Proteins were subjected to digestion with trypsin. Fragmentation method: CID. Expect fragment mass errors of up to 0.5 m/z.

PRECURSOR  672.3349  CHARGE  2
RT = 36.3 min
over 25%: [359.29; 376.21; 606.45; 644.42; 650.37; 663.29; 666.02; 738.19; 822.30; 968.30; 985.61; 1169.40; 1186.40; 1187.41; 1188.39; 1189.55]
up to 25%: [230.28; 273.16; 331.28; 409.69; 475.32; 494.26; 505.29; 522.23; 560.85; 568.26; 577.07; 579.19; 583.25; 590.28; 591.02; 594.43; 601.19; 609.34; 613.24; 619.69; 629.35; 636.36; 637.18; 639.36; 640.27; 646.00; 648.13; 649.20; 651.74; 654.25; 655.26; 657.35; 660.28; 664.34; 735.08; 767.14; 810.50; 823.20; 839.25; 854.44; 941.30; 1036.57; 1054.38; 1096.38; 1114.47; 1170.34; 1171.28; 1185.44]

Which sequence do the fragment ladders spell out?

From precursor m/z 672.3349 and charge 2+, the neutral mass comes to 1342.655 Da.

y series | from C-terminus | start H2O + H+ (19.018):
y? 577.07: +558.05 = residues left unassigned
y? 822.30: +245.23 = a gap that may be M + N (this step gives no order)
y? 985.61: +163.31 = Y
Beyond the last y ion, up to the whole peptide (MH+): 358.05 = E with the terminal +229.16

The b ladder begins at 1.007 (a proton) and is read from the N-terminus:
b1 359.29: +358.28 = E with the terminal +229.16
b2 522.23: +162.94 = Y
b3 579.19: +56.96 = G
b4 666.02: +86.83 = S
b5 767.14: +101.12 = T
b6 854.44: +87.30 = S
b7 941.30: +86.86 = S
b8 1054.38: +113.08 = L/I
b9 1169.40: +115.02 = D
Gap between the last b ion and the whole peptide (MH+, less water): 156.25 = R

Match = [+229.1629]-EYGSTSSIDR, mass (calc.) = 1342.657 Da. The masses do not tell L from I, so that choice is not read from the ladders.

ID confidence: firm
Assignments: 273.16 = y2-NH3, 331.28 = a1, 359.29 = b1, 494.26 = a2, 522.23 = b2, 577.07 = y5, 579.19 = b3, 648.13 = b4-H2O, 649.20 = b4-H2O isotope, 660.28 = y6-H2O, 663.29 = parent-H2O++, 666.02 = b4, 767.14 = b5, 822.30 = y8, 823.20 = y8 isotope, 854.44 = b6, 941.30 = b7, 968.30 = y9-NH3, 985.61 = y9, 1036.57 = b8-H2O, 1054.38 = b8, 1169.40 = b9, 1170.34 = b9 isotope